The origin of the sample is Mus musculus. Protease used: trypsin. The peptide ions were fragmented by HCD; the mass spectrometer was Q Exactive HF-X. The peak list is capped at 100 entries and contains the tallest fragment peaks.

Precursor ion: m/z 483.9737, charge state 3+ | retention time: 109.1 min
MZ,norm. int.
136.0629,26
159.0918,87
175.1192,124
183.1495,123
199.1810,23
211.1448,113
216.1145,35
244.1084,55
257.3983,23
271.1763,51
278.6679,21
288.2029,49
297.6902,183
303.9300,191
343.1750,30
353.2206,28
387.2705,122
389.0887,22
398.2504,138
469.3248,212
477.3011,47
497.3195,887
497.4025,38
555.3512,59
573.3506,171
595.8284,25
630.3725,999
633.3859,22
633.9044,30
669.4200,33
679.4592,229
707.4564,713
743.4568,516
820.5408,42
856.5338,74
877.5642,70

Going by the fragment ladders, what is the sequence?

The precursor at m/z 483.9737, charge 3+, has a neutral mass of 1448.899 Da.

y ladder as read from the C-terminus, with water plus a proton (19.018) as the base:
y1 175.1192: +156.1014 = R
y2 288.2029: +113.0837 = L/I
y3 387.2705: +99.0676 = V
y4 573.3506: +186.0801 = W
y5 630.3725: +57.0219 = G
y6 743.4568: +113.0843 = L/I
y7 856.5338: +113.0770 = L/I
Taking the last y ion from MH+ leaves 593.37 = an unread stretch

The b-ion series, read from the N-terminus, with a start of 1.007 (one proton):
b? 398.2504: +397.2431 = an unread stretch
b? 497.3195: +99.0691 = V
b? 707.4564: +210.1369 = tentatively L/I + P, order unknown
b? 820.5408: +113.0844 = L/I
b? 877.5642: +57.0234 = G

Joining the ladders at b 497.3195 and y 856.5338: 97.06 = P

Partial sequence: [397.2431 Da]VPLLGWVLR. L = Leu or Ile.

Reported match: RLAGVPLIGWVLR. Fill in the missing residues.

RLAG weighs 397.244, for the gap of 397.2431.
Peptide mass: 1448.898 Da (calculated).

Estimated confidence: very high, 99%
Marked peaks: 175.1192 -> y1 +R; 288.2029 -> y2 +L; 387.2705 -> y3 +V; 573.3506 -> y4 +W; 630.3725 -> y5 +G; 743.4568 -> y6 +I; 856.5338 -> y7 +L; 477.3011 -> y8^2 +P; 555.3512 -> y10^2 +GV; 398.2504 -> b4; 497.3195 -> b5 +V; 297.6902 -> b6^2 +P; 707.4564 -> b7 +L; 820.5408 -> b8 +I; 877.5642 -> b9 +G; 271.1763 -> y2-NH3; 278.6679 -> y4-NH3^2; 469.3248 -> a5; 679.4592 -> a7; 183.1495 -> int(PL-CO); 211.1448 -> int(PL); 216.1145 -> int(GW-CO); 244.1084 -> int(GW); 343.1750 -> int(GWV); 159.0918 -> imm(W)